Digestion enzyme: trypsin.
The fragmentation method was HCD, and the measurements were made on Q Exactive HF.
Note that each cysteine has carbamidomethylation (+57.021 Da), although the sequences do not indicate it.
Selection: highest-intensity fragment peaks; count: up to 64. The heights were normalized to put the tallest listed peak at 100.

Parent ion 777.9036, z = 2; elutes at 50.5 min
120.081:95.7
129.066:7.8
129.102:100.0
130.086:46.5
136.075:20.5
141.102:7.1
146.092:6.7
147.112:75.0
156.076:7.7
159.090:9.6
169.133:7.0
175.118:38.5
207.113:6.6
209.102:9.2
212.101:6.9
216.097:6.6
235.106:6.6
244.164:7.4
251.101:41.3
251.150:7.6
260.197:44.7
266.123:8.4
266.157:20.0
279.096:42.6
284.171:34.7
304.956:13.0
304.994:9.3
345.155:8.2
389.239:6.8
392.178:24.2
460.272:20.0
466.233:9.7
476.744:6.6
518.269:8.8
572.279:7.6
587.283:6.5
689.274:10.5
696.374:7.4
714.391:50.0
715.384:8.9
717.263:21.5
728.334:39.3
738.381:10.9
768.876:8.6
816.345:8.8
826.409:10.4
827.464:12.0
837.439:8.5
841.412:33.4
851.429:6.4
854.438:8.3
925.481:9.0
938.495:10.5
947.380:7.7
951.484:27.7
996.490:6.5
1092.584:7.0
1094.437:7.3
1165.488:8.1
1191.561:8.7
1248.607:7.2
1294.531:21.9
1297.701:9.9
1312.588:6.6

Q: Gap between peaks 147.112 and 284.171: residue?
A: Delta = 137.059; match: histidine (H) (residue mass 137.059).

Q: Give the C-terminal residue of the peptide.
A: The residue is lysine (K).

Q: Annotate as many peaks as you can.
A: y1 147.112 | y2 284.171 | y4 518.269 | y6 714.391 | y7 827.464 | y9 1092.584 | b2 279.096 | b3 392.178 | b6 728.334 | b7 841.412 | y1-H2O 129.102 | y1-NH3 130.086 | y2-H2O 266.157 | y6-H2O 696.374 | y8-NH3 938.495 | a2 251.101 | internal-AH 209.102 | internal-HQ 266.123 | immonium F 120.081 | immonium Y 136.075

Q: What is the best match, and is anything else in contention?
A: DYLAHQIPVSFHK (0.99)
Apparently also in the isolation window: FSQCGHVMFAEIK (2+), giving b2 235.106 | y2 260.197 | y3 389.239 | y4 460.272 | y6 738.381 | b7 816.345 | b8 947.380 | b10 1165.488 | y10 1191.561 | b11 1294.531